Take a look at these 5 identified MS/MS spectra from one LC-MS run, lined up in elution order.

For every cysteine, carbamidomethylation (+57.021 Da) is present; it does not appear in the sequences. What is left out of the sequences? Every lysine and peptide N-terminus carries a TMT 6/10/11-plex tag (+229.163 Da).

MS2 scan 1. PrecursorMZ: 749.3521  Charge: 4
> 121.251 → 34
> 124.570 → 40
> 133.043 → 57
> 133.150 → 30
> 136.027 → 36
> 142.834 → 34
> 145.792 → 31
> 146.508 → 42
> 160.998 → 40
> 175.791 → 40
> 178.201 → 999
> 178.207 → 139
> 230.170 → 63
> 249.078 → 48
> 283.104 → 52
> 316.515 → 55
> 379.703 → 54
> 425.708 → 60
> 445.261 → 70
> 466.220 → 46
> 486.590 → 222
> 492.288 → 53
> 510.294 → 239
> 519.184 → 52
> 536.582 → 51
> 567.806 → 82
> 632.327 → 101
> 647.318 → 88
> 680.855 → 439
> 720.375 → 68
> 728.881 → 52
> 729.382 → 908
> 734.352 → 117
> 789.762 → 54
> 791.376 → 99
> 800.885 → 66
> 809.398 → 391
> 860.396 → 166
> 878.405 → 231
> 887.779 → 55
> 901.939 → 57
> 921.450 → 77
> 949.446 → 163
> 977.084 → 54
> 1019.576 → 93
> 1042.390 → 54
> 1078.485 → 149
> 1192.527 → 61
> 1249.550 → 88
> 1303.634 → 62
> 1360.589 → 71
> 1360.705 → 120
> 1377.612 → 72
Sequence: QSSDSGSAENGQCPPEDSSAGANRK, 99%
Precursor mass error: +0.2 ppm
Observed mass: 2993.379 Da
Order not shown by the fragments: Q1-S2, S3-D4, S18-K25
Marked peaks:
> 121.251 → 34 "unknown"
> 124.570 → 40 "unknown"
> 133.043 → 57 "Imm-C(cam)"
> 133.150 → 30 "unknown"
> 136.027 → 36 "unknown"
> 142.834 → 34 "unknown"
> 145.792 → 31 "unknown"
> 146.508 → 42 "unknown"
> 160.998 → 40 "unknown"
> 175.791 → 40 "unknown"
> 178.201 → 999 "unknown"
> 178.207 → 139 "unknown"
> 230.170 → 63 "intact tag"
> 249.078 → 48 "unknown"
> 283.104 → 52 "unknown"
> 316.515 → 55 "unknown"
> 379.703 → 54 "unknown"
> 425.708 → 60 "unknown"
> 445.261 → 70 "b2"
> 466.220 → 46 "unknown"
> 486.590 → 222 "y12^3"
> 492.288 → 53 "unknown"
> 510.294 → 239 "y8^2"
> 519.184 → 52 "unknown"
> 536.582 → 51 "unknown"
> 567.806 → 82 "y9^2"
> 632.327 → 101 "y10^2"
> 647.318 → 88 "b4"
> 680.855 → 439 "y11^2"
> 720.375 → 68 "y12-H2O^2"
> 728.881 → 52 "unknown"
> 729.382 → 908 "y12^2"
> 734.352 → 117 "b5"
> 789.762 → 54 "unknown"
> 791.376 → 99 "b6"
> 800.885 → 66 "y13-NH3^2"
> 809.398 → 391 "y13^2"
> 860.396 → 166 "b7-H2O"
> 878.405 → 231 "b7"
> 887.779 → 55 "unknown"
> 901.939 → 57 "y15^2"
> 921.450 → 77 "a8"
> 949.446 → 163 "b8"
> 977.084 → 54 "unknown"
> 1019.576 → 93 "y8"
> 1042.390 → 54 "unknown"
> 1078.485 → 149 "b9"
> 1192.527 → 61 "b10"
> 1249.550 → 88 "b11"
> 1303.634 → 62 "unknown"
> 1360.589 → 71 "b12-NH3"
> 1360.705 → 120 "y11"
> 1377.612 → 72 "b12"

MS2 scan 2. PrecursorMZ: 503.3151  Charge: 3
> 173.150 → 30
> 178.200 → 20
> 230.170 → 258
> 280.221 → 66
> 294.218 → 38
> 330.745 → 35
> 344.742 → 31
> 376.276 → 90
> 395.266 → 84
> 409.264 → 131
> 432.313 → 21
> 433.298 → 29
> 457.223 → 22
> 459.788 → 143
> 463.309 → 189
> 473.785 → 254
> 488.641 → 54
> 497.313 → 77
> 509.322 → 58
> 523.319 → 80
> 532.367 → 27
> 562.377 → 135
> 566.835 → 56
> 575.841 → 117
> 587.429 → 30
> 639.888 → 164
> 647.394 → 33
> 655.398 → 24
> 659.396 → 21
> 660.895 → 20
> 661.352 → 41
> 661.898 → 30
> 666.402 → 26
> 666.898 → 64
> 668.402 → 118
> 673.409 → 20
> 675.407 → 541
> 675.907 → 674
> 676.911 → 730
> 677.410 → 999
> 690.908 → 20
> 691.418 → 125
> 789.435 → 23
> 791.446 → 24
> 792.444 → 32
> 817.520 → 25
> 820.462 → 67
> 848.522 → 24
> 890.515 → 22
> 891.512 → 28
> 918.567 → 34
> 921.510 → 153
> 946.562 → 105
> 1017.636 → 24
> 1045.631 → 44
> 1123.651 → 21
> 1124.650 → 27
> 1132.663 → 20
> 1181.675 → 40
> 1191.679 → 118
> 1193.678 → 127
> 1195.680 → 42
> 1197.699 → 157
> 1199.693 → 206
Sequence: KTEEVSK, 85% / anything else, 15%
Precursor mass error: +0.6 ppm
Observed mass: 1506.923 Da
Order not shown by the fragments: none
Marked peaks:
> 173.150 → 30 "unknown"
> 178.200 → 20 "unknown"
> 230.170 → 258 "intact tag"
> 280.221 → 66 "unknown"
> 294.218 → 38 "b1^2"
> 330.745 → 35 "unknown"
> 344.742 → 31 "b2^2"
> 376.276 → 90 "y1"
> 395.266 → 84 "unknown"
> 409.264 → 131 "b3^2"
> 432.313 → 21 "unknown"
> 433.298 → 29 "unknown"
> 457.223 → 22 "unknown"
> 459.788 → 143 "unknown"
> 463.309 → 189 "y2"
> 473.785 → 254 "b4^2"
> 488.641 → 54 "unknown"
> 497.313 → 77 "prec-H2O^3"
> 509.322 → 58 "unknown"
> 523.319 → 80 "b5^2"
> 532.367 → 27 "unknown"
> 562.377 → 135 "y3"
> 566.835 → 56 "b6^2"
> 575.841 → 117 "unknown"
> 587.429 → 30 "b1"
> 639.888 → 164 "unknown"
> 647.394 → 33 "unknown"
> 655.398 → 24 "unknown"
> 659.396 → 21 "unknown"
> 660.895 → 20 "unknown"
> 661.352 → 41 "unknown"
> 661.898 → 30 "unknown"
> 666.402 → 26 "unknown"
> 666.898 → 64 "unknown"
> 668.402 → 118 "unknown"
> 673.409 → 20 "y4-H2O"
> 675.407 → 541 "unknown"
> 675.907 → 674 "unknown"
> 676.911 → 730 "unknown"
> 677.410 → 999 "unknown"
> 690.908 → 20 "unknown"
> 691.418 → 125 "y4"
> 789.435 → 23 "unknown"
> 791.446 → 24 "unknown"
> 792.444 → 32 "unknown"
> 817.520 → 25 "b3"
> 820.462 → 67 "y5"
> 848.522 → 24 "unknown"
> 890.515 → 22 "unknown"
> 891.512 → 28 "unknown"
> 918.567 → 34 "a4"
> 921.510 → 153 "y6"
> 946.562 → 105 "b4"
> 1017.636 → 24 "a5"
> 1045.631 → 44 "b5"
> 1123.651 → 21 "unknown"
> 1124.650 → 27 "unknown"
> 1132.663 → 20 "b6"
> 1181.675 → 40 "unknown"
> 1191.679 → 118 "unknown"
> 1193.678 → 127 "unknown"
> 1195.680 → 42 "unknown"
> 1197.699 → 157 "unknown"
> 1199.693 → 206 "unknown"

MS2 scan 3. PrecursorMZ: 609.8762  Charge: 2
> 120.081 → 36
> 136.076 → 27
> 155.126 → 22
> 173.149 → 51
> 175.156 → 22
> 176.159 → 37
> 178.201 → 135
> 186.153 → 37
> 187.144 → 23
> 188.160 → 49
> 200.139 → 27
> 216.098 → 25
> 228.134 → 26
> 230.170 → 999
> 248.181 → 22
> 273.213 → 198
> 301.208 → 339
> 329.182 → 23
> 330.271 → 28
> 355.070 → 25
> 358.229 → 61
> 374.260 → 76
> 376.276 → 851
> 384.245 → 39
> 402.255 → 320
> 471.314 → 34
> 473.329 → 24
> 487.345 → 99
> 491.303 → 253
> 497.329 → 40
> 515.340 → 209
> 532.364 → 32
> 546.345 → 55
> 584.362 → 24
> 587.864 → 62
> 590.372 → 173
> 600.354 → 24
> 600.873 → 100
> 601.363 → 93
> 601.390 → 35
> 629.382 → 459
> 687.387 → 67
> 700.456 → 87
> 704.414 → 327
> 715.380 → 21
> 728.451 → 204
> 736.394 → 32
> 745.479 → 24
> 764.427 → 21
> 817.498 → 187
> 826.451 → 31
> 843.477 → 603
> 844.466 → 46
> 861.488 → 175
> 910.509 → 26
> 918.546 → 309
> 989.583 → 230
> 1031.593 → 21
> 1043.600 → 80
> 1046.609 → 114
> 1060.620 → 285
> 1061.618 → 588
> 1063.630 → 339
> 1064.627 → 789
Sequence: ATLNVDK, 99%
Precursor mass error: -0.6 ppm
Observed mass: 1217.738 Da
Order not shown by the fragments: none
Marked peaks:
> 120.081 → 36 "unknown"
> 136.076 → 27 "unknown"
> 155.126 → 22 "unknown"
> 173.149 → 51 "unknown"
> 175.156 → 22 "unknown"
> 176.159 → 37 "unknown"
> 178.201 → 135 "unknown"
> 186.153 → 37 "unknown"
> 187.144 → 23 "unknown"
> 188.160 → 49 "unknown"
> 200.139 → 27 "int LN-CO"
> 216.098 → 25 "unknown"
> 228.134 → 26 "int LN"
> 230.170 → 999 "intact tag"
> 248.181 → 22 "unknown"
> 273.213 → 198 "a1"
> 301.208 → 339 "b1"
> 329.182 → 23 "int TLN"
> 330.271 → 28 "unknown"
> 355.070 → 25 "unknown"
> 358.229 → 61 "unknown"
> 374.260 → 76 "a2"
> 376.276 → 851 "y1"
> 384.245 → 39 "b2-H2O"
> 402.255 → 320 "b2"
> 471.314 → 34 "unknown"
> 473.329 → 24 "unknown"
> 487.345 → 99 "a3"
> 491.303 → 253 "y2"
> 497.329 → 40 "b3-H2O"
> 515.340 → 209 "b3"
> 532.364 → 32 "unknown"
> 546.345 → 55 "unknown"
> 584.362 → 24 "unknown"
> 587.864 → 62 "unknown"
> 590.372 → 173 "y3"
> 600.354 → 24 "unknown"
> 600.873 → 100 "prec-H2O^2"
> 601.363 → 93 "prec-NH3^2"
> 601.390 → 35 "a4"
> 629.382 → 459 "b4"
> 687.387 → 67 "y4-NH3"
> 700.456 → 87 "a5"
> 704.414 → 327 "y4"
> 715.380 → 21 "unknown"
> 728.451 → 204 "b5"
> 736.394 → 32 "unknown"
> 745.479 → 24 "unknown"
> 764.427 → 21 "unknown"
> 817.498 → 187 "y5"
> 826.451 → 31 "b6-NH3"
> 843.477 → 603 "b6"
> 844.466 → 46 "unknown"
> 861.488 → 175 "unknown"
> 910.509 → 26 "unknown"
> 918.546 → 309 "y6"
> 989.583 → 230 "unknown"
> 1031.593 → 21 "unknown"
> 1043.600 → 80 "unknown"
> 1046.609 → 114 "unknown"
> 1060.620 → 285 "unknown"
> 1061.618 → 588 "unknown"
> 1063.630 → 339 "unknown"
> 1064.627 → 789 "unknown"

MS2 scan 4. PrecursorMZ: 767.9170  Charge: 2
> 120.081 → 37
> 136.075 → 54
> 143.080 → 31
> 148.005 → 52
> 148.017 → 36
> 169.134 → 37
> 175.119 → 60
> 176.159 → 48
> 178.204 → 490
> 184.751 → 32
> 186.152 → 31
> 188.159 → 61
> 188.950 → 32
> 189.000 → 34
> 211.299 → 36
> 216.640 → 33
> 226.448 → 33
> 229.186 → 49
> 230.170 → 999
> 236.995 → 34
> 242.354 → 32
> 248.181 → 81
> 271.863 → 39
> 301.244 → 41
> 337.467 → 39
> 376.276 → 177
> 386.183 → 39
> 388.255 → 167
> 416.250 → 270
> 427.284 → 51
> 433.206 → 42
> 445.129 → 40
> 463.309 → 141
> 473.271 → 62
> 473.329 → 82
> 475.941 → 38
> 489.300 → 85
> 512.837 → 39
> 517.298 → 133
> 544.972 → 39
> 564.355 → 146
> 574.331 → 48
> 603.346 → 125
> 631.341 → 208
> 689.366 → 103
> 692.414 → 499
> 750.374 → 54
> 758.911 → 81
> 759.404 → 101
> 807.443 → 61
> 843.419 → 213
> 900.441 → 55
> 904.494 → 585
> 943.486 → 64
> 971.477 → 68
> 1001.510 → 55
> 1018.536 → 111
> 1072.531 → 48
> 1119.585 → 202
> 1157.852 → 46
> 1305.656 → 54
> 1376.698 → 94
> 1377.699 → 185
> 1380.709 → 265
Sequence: WTNPDGATSK, 99%
Precursor mass error: +0.1 ppm
Observed mass: 1533.819 Da
Order not shown by the fragments: none
Marked peaks:
> 120.081 → 37 "unknown"
> 136.075 → 54 "unknown"
> 143.080 → 31 "unknown"
> 148.005 → 52 "unknown"
> 148.017 → 36 "unknown"
> 169.134 → 37 "unknown"
> 175.119 → 60 "unknown"
> 176.159 → 48 "unknown"
> 178.204 → 490 "unknown"
> 184.751 → 32 "unknown"
> 186.152 → 31 "unknown"
> 188.159 → 61 "unknown"
> 188.950 → 32 "unknown"
> 189.000 → 34 "unknown"
> 211.299 → 36 "unknown"
> 216.640 → 33 "unknown"
> 226.448 → 33 "unknown"
> 229.186 → 49 "unknown"
> 230.170 → 999 "intact tag"
> 236.995 → 34 "unknown"
> 242.354 → 32 "unknown"
> 248.181 → 81 "unknown"
> 271.863 → 39 "unknown"
> 301.244 → 41 "unknown"
> 337.467 → 39 "unknown"
> 376.276 → 177 "y1"
> 386.183 → 39 "unknown"
> 388.255 → 167 "a1"
> 416.250 → 270 "b1"
> 427.284 → 51 "unknown"
> 433.206 → 42 "unknown"
> 445.129 → 40 "unknown"
> 463.309 → 141 "y2"
> 473.271 → 62 "unknown"
> 473.329 → 82 "unknown"
> 475.941 → 38 "unknown"
> 489.300 → 85 "a2"
> 512.837 → 39 "unknown"
> 517.298 → 133 "b2"
> 544.972 → 39 "unknown"
> 564.355 → 146 "y3"
> 574.331 → 48 "unknown"
> 603.346 → 125 "a3"
> 631.341 → 208 "b3"
> 689.366 → 103 "unknown"
> 692.414 → 499 "y5"
> 750.374 → 54 "unknown"
> 758.911 → 81 "prec-H2O^2"
> 759.404 → 101 "prec-NH3^2"
> 807.443 → 61 "y6"
> 843.419 → 213 "b5"
> 900.441 → 55 "b6"
> 904.494 → 585 "y7"
> 943.486 → 64 "a7"
> 971.477 → 68 "b7"
> 1001.510 → 55 "y8-NH3"
> 1018.536 → 111 "y8"
> 1072.531 → 48 "b8"
> 1119.585 → 202 "y9"
> 1157.852 → 46 "unknown"
> 1305.656 → 54 "unknown"
> 1376.698 → 94 "unknown"
> 1377.699 → 185 "unknown"
> 1380.709 → 265 "unknown"

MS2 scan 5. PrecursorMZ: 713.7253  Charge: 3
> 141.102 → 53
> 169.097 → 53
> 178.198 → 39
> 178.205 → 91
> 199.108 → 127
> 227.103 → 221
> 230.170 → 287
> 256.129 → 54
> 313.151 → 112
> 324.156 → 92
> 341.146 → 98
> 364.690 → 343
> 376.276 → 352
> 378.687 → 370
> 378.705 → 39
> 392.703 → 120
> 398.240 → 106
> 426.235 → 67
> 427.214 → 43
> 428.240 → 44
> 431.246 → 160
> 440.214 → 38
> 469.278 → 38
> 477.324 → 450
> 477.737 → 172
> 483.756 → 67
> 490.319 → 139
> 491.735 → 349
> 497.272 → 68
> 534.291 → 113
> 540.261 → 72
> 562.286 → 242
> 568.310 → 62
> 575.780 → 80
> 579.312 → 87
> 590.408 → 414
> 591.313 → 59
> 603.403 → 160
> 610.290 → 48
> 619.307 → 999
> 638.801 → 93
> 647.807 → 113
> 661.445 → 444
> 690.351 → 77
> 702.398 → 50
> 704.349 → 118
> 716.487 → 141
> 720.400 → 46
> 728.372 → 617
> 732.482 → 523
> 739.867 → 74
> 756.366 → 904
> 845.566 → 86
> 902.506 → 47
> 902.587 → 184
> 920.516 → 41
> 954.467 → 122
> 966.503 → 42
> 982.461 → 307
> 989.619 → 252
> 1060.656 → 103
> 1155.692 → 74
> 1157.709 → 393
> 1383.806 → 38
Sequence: SNMGHPEPASGLAALTK, 99%
Precursor mass error: -0.9 ppm
Observed mass: 2138.154 Da
Order not shown by the fragments: S1-N2
Marked peaks:
> 141.102 → 53 "int PA-CO"
> 169.097 → 53 "int PA"
> 178.198 → 39 "unknown"
> 178.205 → 91 "unknown"
> 199.108 → 127 "int PE-CO"
> 227.103 → 221 "int PE"
> 230.170 → 287 "intact tag"
> 256.129 → 54 "int PAS"
> 313.151 → 112 "int PASG"
> 324.156 → 92 "int PEP"
> 341.146 → 98 "unknown"
> 364.690 → 343 "unknown"
> 376.276 → 352 "y1"
> 378.687 → 370 "b5^2"
> 378.705 → 39 "unknown"
> 392.703 → 120 "unknown"
> 398.240 → 106 "unknown"
> 426.235 → 67 "int PASGL"
> 427.214 → 43 "b6^2"
> 428.240 → 44 "unknown"
> 431.246 → 160 "b2"
> 440.214 → 38 "unknown"
> 469.278 → 38 "unknown"
> 477.324 → 450 "y2"
> 477.737 → 172 "unknown"
> 483.756 → 67 "unknown"
> 490.319 → 139 "unknown"
> 491.735 → 349 "b7^2"
> 497.272 → 68 "int PASGLA"
> 534.291 → 113 "a3"
> 540.261 → 72 "b8^2"
> 562.286 → 242 "b3"
> 568.310 → 62 "unknown"
> 575.780 → 80 "b9^2"
> 579.312 → 87 "unknown"
> 590.408 → 414 "y3"
> 591.313 → 59 "a4"
> 603.403 → 160 "unknown"
> 610.290 → 48 "b10-H2O^2"
> 619.307 → 999 "b4"
> 638.801 → 93 "b11-H2O^2"
> 647.807 → 113 "b11^2"
> 661.445 → 444 "y4"
> 690.351 → 77 "unknown"
> 702.398 → 50 "unknown"
> 704.349 → 118 "b12^2"
> 716.487 → 141 "unknown"
> 720.400 → 46 "unknown"
> 728.372 → 617 "a5"
> 732.482 → 523 "y5"
> 739.867 → 74 "b13^2"
> 756.366 → 904 "b5"
> 845.566 → 86 "y6"
> 902.506 → 47 "unknown"
> 902.587 → 184 "y7"
> 920.516 → 41 "unknown"
> 954.467 → 122 "a7"
> 966.503 → 42 "unknown"
> 982.461 → 307 "b7"
> 989.619 → 252 "y8"
> 1060.656 → 103 "y9"
> 1155.692 → 74 "unknown"
> 1157.709 → 393 "y10"
> 1383.806 → 38 "y12"

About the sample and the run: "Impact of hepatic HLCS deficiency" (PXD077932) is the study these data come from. This one is from Mus musculus. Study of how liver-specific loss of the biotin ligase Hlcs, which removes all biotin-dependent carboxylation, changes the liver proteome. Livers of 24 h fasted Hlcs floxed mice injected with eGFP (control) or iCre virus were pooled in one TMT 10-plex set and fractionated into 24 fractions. Digested with trypsin. Spectra were acquired by HCD fragmentation; the instrument was Orbitrap Fusion Lumos.